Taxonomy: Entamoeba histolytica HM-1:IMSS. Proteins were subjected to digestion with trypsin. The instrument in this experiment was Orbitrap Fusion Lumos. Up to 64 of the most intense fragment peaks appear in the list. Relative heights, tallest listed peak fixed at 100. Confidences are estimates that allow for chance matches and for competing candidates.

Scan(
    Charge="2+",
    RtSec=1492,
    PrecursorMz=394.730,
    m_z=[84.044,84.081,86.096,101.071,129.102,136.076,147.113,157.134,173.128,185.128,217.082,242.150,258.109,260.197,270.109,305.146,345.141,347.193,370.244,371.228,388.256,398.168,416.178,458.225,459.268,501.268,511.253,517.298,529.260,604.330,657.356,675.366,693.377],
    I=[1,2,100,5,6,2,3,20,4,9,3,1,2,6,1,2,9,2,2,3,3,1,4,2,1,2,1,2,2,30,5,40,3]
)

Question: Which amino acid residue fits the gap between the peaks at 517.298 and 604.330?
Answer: The difference is 87.032, which corresponds to serine (S), residue mass 87.032.

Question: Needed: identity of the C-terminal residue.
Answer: It is lysine (K).

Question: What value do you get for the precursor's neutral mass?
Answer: The neutral mass is 787.445 Da, from (m/z − 1.00728) × 2.

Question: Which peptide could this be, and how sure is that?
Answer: IASEQLK
Posterior probability: 99%

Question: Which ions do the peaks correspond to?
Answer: imm. L/I = 86.096; y6+ = 675.366; y5+ = 604.330; a2+ = 157.134; b2+ = 185.128; SEQ internal = 345.141; y1-H2O+ = 129.102; y2+ = 260.197; imm. Q = 101.071; y6-H2O+ = 657.356; ASEQ internal = 416.178; y3+ = 388.256; y1+ = 147.113; y3-NH3+ = 371.228; SE internal = 217.082; y3-H2O+ = 370.244; imm. K-NH3 = 84.081; y4+ = 517.298; b5+ = 529.260; SEQL internal = 458.225; EQ internal = 258.109; a5+ = 501.268; imm. E-H2O = 84.044; b5-H2O+ = 511.253; QL internal = 242.150

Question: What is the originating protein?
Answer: Small ribosomal subunit protein eS1 (EHI_065270, C4M609), residues 58 to 64; it is shared, with other genes numbering 1.

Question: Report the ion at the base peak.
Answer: For m/z 86.096, the assignment is imm. L/I: the immonium ion of leucine or isoleucine.

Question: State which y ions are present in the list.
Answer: y1, y2, y3, y4, y5 and y6.